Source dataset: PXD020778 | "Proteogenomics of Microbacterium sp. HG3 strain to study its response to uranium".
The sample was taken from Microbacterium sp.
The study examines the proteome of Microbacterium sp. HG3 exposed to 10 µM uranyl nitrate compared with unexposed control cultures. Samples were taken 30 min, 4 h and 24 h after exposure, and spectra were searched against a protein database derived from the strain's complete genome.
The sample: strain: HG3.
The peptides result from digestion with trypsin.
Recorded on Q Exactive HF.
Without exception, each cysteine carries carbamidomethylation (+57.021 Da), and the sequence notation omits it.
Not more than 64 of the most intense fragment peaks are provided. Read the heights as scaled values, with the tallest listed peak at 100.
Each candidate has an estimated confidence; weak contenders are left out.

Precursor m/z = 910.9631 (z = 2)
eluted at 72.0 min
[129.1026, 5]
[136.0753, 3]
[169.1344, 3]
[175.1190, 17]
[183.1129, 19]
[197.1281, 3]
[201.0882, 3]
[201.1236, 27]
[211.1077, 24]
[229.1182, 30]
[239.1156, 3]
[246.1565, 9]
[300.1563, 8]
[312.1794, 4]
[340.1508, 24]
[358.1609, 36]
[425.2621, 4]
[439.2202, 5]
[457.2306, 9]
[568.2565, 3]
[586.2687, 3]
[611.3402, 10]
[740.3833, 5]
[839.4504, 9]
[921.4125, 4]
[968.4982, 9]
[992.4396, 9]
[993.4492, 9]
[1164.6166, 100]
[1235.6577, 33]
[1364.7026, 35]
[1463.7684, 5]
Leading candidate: EVEVEAPVEVEWLHR - 99%
Formula: C82H125N21O26
Calculated mass: 1819.9105 Da
Share of listed intensity explained: 87%
Bond coverage: 12 of 14
Neutral mass: 1819.912 Da
Peaks accounted for:
- 169.1344: internal PV-CO
- 175.1190: y1
- 197.1281: internal PV
- 201.0882: internal EA
- 201.1236: a2
- 211.1077: b2-H2O
- 229.1182: b2
- 300.1563: internal VEA
- 312.1794: y2
- 340.1508: b3-H2O
- 358.1609: b3
- 425.2621: y3
- 439.2202: b4-H2O
- 457.2306: b4
- 568.2565: b5-H2O
- 586.2687: b5
- 611.3402: y4
- 740.3833: y5
- 839.4504: y6
- 968.4982: y7
- 1164.6166: y9
- 1235.6577: y10
- 1364.7026: y11
- 1463.7684: y12